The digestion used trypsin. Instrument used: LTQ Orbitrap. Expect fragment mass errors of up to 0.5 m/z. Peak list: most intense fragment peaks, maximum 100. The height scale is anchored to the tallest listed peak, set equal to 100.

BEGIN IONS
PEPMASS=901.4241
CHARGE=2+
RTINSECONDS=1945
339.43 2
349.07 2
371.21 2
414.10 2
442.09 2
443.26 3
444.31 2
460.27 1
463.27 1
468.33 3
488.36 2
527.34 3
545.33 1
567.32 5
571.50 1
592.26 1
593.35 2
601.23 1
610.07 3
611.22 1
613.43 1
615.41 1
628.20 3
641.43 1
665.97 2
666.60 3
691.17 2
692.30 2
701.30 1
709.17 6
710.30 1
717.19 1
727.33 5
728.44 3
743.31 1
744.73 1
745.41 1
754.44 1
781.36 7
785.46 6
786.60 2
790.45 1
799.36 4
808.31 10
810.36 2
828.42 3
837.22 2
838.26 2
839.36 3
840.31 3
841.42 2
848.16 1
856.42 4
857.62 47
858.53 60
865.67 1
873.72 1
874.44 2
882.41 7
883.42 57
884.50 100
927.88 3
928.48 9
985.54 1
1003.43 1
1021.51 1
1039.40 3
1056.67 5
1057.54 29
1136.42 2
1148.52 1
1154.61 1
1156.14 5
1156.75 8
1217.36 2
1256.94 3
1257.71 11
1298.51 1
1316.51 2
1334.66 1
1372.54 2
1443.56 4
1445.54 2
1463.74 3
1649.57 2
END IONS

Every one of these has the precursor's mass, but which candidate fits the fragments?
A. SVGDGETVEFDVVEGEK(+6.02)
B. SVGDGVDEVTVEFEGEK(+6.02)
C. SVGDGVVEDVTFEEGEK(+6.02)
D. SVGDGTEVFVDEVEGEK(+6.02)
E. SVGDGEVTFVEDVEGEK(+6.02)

A, peptide SVGDGETVEFDVVEGEK(+6.02). Matches (b and y ions) = 20 for A, 11 for B, 11 for C, 12 for D and 13 for E.

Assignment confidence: almost certain, 99%
Annotated peaks: 468.33 -> y4, 567.32 -> y5, 666.60 -> y6, 781.36 -> y7, 928.48 -> y8, 1057.54 -> y9, 1156.75 -> y10, 1257.71 -> y11, 1443.56 -> y13, 808.31 -> y15^2+, 857.62 -> y16^2+, 874.44 -> b9, 1463.74 -> b14, 1649.57 -> b16, 1039.40 -> y9-H2O, 799.36 -> y15-H2O^2+, 527.34 -> b6-H2O, 628.20 -> b7-H2O, 727.33 -> b8-H2O, 856.42 -> b9-H2O, 1316.51 -> b13-H2O, 728.44 -> b8-H2O M+1